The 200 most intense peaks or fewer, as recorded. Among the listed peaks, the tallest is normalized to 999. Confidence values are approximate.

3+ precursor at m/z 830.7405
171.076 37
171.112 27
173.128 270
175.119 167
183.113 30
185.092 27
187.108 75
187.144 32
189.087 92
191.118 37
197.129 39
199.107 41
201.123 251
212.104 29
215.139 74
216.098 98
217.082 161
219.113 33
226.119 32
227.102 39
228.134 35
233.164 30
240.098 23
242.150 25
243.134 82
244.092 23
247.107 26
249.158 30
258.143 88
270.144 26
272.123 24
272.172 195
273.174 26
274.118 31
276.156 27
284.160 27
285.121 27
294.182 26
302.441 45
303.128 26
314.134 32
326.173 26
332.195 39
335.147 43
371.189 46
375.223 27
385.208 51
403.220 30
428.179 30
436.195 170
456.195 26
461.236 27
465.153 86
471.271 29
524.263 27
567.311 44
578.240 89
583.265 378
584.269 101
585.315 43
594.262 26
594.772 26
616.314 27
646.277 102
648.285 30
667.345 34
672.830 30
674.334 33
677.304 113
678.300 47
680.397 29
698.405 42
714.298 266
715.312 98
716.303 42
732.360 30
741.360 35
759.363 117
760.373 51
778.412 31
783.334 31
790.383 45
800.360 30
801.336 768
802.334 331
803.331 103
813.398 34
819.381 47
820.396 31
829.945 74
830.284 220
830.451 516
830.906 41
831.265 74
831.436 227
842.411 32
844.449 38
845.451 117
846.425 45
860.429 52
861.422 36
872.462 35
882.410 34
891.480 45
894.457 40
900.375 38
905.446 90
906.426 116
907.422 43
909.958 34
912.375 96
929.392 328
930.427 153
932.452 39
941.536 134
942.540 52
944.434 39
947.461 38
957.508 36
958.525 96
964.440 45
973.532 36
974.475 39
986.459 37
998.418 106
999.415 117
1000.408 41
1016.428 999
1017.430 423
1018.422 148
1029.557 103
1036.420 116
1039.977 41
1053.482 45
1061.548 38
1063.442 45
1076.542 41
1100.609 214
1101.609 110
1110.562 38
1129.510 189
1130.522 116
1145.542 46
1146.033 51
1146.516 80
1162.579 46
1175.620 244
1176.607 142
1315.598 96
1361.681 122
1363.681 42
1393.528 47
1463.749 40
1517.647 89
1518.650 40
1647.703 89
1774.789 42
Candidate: VTSTLTIKESDWLGQSM[Oxidation]FTC[Propionamide]R (35%)
Precursor neutral mass: 2489.200 Da
Peak assignments: 175.119 y1 +R, 1016.428 y8, 1129.510 y9 +L, 1315.598 y10 +W, 1517.647 y12 +SD, 1774.789 y14 +KE, 944.434 y15++ +I, 1145.542 y19++, 201.123 b2 +VT, 1175.620 b11, 1361.681 b12 +W, 947.461 b17++, 998.418 y8-H2O, 999.415 y8-NH3, 986.459 y16-NH3++, 183.113 b2-H2O, 270.144 b3-H2O, 371.189 b4-H2O, 585.315 b6-H2O, 698.405 b7-H2O, 672.830 b12-NH3++, 173.128 a2, 403.220 int(TSTL), 1017.430 y8 13C, 1130.522 y9 13C, 1518.650 y12 13C

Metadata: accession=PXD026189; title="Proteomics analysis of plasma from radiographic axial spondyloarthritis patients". The sample was sourced from Homo sapiens. Experimental condition: material: depleted plasma; time: baseline; treatment: none (pre-treatment); clinical group: axial spondyloarthritis, non-responder. Proteins were cut into peptides with trypsin. Spectra from Q Exactive HF.